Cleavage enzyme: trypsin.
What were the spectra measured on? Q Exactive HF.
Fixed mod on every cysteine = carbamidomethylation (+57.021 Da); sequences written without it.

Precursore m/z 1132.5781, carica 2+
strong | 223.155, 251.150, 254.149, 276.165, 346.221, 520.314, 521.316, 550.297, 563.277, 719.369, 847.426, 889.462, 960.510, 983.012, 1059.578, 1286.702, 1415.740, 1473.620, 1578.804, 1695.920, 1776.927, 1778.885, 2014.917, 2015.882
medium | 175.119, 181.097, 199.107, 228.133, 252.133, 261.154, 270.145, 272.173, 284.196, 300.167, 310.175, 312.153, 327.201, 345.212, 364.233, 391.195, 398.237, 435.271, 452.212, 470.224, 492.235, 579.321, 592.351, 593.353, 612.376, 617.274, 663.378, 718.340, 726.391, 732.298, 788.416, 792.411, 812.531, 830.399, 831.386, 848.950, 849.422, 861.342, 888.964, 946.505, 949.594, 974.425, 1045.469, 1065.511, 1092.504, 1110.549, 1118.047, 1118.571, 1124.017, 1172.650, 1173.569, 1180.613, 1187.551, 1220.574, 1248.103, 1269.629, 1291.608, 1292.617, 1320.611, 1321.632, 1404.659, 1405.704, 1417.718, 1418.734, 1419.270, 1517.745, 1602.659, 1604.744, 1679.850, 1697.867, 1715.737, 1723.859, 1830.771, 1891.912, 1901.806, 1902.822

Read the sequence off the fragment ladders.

Since the precursor at m/z 1132.5781 has charge 2+, its neutral mass is 2263.142 Da.

y-ion series, C-terminus onward, starting at 19.018 (water plus a proton):
y1 175.119: +156.101 = R
y2 276.165: +101.046 = T
y3 391.195: +115.030 = D
y4 492.235: +101.040 = T
y5 563.277: +71.042 = A
y 719.369: +156.092 = maybe R, or G + V; order not shown
y 847.426: +128.057 = Q
y 960.510: +113.084 = L/I
y 1059.578: +99.068 = V
y 1172.650: +113.072 = L/I
y 1286.702: +114.052 = N
y 1415.740: +129.038 = E
y 1578.804: +163.064 = Y
y 1679.850: +101.046 = T
y 1891.912: +212.062 = maybe D + P; order not shown
Spacing between the final y ion and MH+: 372.24 = unidentified residues

Reading, N- to C-terminus: [372.24 Da][212.062 Da]TYENLVLQ[156.092 Da]ATDTR (unresolved stretches are given as masses). Leu and Ile weigh the same, so both are written L.

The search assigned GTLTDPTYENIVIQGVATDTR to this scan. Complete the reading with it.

The gap of 372.24 is GTLT, calculated 372.201.
The gap of 212.062 is DP, calculated 212.080.
The gap of 156.092 is GV, calculated 156.090.
Whole peptide: calculated 2263.133 Da, measured 2263.142.

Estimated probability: 0.99
Peak assignments:
y1: 175.119
int GVA: 228.133
b3-H2O: 254.149
y2: 276.165
int NIV: 327.201
y3: 391.195
int VIQG: 398.237
b5-H2O: 470.224
y4: 492.235
y5: 563.277
int PTYENI: 718.340
y7: 719.369
y8-NH3: 830.399
b8-H2O: 831.386
y8: 847.426
y16²⁺: 888.964
y16²⁺ iso1: 889.462
y9: 960.510
y10: 1059.578
y11: 1172.650
b11-H2O: 1187.551
y12: 1286.702
y13: 1415.740
b13: 1417.718
y14: 1578.804
y15: 1679.850
y16: 1776.927
y17: 1891.912